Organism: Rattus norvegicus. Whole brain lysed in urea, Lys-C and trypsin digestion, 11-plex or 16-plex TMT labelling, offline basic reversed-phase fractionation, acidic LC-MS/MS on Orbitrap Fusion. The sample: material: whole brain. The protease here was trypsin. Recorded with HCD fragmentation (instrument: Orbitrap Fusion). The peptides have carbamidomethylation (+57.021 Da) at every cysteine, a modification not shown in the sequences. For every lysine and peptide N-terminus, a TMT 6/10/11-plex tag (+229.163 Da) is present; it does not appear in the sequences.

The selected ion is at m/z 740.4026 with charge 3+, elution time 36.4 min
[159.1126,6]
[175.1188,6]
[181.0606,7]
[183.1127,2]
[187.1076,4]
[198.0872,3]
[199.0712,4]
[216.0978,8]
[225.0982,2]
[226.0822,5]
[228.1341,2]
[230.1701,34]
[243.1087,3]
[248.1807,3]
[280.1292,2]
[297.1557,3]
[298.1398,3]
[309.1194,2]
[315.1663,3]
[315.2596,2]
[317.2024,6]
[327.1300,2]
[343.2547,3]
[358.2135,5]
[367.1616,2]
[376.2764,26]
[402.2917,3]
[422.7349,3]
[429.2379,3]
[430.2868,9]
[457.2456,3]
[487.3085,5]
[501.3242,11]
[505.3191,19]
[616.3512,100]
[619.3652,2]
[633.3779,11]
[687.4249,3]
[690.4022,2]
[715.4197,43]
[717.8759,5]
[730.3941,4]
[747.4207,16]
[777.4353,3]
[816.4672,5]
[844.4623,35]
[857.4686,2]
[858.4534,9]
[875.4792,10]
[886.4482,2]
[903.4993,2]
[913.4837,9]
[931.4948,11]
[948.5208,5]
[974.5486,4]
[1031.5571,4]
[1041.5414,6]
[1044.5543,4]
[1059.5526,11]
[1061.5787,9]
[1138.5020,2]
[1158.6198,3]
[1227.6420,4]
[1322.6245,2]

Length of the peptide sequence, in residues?
16 residues long.

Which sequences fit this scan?
SLADVESQVSVQNQEK
Probability correct: 99%
Could also be: nothing close

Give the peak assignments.
159.1126: internal VS-CO | 187.1076: internal VS | 198.0872: internal SQ-H2O | 216.0978: internal SQ | 228.1341: internal QV | 230.1701: tag ion | 243.1087: internal QN | 297.1557: internal SQV-H2O | 315.1663: internal SQV | 317.2024: b1 | 376.2764: y1 | 402.2917: a2 | 429.2379: y5-H2O++ | 430.2868: b2 | 487.3085: y2-H2O | 501.3242: b3 | 505.3191: y2 | 616.3512: b4 | 633.3779: y3 | 687.4249: a5 | 715.4197: b5 | 730.3941: y4-NH3 | 747.4207: y4 | 816.4672: a6 | 844.4623: b6 | 857.4686: y5-H2O | 858.4534: y5-NH3 | 875.4792: y5 | 886.4482: y14-H2O++ | 903.4993: a7 | 913.4837: b7-H2O | 931.4948: b7 | 974.5486: y6 | 1031.5571: a8 | 1041.5414: b8-H2O | 1044.5543: y7-NH3 | 1059.5526: b8 | 1061.5787: y7 | 1158.6198: b9 | 1227.6420: b10-H2O

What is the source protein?
Golgin B1 (Golgb1, G3V6A8), residues 1497 to 1512.

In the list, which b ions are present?
b1, b2, b3, b4, b5, b6, b7, b8 and b9.